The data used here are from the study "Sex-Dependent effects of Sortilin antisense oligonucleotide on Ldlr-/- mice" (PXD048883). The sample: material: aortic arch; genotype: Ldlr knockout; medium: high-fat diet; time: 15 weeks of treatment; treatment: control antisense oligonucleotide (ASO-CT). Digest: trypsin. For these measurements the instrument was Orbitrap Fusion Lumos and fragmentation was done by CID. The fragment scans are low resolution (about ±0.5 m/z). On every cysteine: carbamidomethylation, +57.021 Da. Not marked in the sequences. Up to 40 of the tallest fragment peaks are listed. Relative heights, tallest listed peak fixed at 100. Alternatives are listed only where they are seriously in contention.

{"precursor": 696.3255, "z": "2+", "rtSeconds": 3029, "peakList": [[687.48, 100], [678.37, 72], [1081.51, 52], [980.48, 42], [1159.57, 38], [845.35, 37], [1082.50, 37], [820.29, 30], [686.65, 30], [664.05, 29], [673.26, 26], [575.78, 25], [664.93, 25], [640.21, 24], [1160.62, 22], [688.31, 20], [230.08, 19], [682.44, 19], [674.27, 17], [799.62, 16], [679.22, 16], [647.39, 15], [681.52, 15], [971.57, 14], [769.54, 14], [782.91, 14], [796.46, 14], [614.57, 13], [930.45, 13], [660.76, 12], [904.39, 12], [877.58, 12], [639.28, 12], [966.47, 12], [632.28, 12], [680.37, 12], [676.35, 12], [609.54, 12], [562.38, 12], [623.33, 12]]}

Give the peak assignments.
966.47 (y8); 1081.51 (y9); 676.35 (b5); 904.39 (b7); 687.48 (precursor-18^2); 1082.50 (y9 M+1)

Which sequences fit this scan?
YM[Oxidation]DSYDIVLEK (prob. 99%)